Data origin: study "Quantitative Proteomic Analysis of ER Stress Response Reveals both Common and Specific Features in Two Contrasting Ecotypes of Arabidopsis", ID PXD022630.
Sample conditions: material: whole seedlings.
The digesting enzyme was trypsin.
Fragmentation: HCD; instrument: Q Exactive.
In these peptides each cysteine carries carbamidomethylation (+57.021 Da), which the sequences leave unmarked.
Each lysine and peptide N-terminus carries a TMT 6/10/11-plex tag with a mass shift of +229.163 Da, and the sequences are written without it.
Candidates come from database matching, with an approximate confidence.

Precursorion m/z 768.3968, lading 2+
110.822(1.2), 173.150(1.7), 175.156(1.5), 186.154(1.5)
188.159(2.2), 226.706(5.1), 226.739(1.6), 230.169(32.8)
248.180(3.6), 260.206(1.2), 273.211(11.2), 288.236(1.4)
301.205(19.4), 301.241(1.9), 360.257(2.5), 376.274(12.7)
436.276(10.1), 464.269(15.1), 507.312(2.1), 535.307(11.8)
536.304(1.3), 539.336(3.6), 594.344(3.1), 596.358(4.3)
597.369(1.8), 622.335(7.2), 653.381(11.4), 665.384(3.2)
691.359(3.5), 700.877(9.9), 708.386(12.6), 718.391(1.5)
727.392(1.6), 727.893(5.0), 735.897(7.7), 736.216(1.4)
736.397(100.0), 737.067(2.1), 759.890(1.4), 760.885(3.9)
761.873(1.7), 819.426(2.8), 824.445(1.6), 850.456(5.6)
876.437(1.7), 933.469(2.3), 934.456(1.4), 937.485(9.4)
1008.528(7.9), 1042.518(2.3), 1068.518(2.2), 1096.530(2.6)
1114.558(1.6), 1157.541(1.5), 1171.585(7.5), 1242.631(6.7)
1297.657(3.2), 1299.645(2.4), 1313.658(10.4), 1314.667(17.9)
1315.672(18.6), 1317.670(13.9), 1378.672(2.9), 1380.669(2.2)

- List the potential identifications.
  AYASNM[Oxidation]GGYK
Certainty: 99%

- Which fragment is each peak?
  376.274 y1
539.336 y2
596.358 y3
653.381 y4
301.205 b1
464.269 b2
535.307 b3
622.335 b4
850.456 y6-CH4SO
937.485 y7-CH4SO
1008.528 y8-CH4SO
1171.585 y9-CH4SO
819.426 b6-CH4SO
876.437 b7-CH4SO
933.469 b8-CH4SO
1096.530 b9-CH4SO
273.211 a1
436.276 a2
507.312 a3
594.344 a4
736.397 precursor-CH4SO 2+
759.890 precursor-NH3 2+
230.169 cleaved tag
536.304 b3 13C
597.369 y3 13C

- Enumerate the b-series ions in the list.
  b1, b2, b3 and b4.

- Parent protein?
  Glucose-1-phosphate adenylyltransferase small subunit, chloroplastic (APS1, P55228), residues 157 to 166; number of other genes with the same peptide: 2.

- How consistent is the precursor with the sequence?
  m/z calculated: 768.4001. Resulting error: -4.2 ppm.

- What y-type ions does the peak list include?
  y1, y2, y3 and y4.